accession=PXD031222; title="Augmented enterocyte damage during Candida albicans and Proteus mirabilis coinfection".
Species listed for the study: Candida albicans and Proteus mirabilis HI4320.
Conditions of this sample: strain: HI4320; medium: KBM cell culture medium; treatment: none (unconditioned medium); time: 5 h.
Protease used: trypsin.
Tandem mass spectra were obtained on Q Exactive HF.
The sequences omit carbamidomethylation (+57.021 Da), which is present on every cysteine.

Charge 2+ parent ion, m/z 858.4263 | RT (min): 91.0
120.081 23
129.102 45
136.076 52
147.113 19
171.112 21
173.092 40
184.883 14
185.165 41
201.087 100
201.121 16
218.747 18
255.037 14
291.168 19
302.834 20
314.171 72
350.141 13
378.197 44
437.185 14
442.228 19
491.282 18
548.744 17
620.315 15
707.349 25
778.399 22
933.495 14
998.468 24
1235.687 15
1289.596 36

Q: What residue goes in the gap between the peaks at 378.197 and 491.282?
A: A residue mass of 113.084, that of leucine or isoleucine (L/I), matches the observed gap of 113.085.

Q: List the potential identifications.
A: {"AEIIGAYGYASEISSGK": "confident"}

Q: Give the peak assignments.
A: y1-H2O 129.10; imm(Y) 136.08; y1 147.11; internal IG 171.11; a2 173.09; b2 201.09; internal IS 201.12; y3 291.17; b3 314.17; y4 378.20; y5 491.28; y6 620.32; y7 707.35; y8 778.40; y10 998.47; y13 1289.60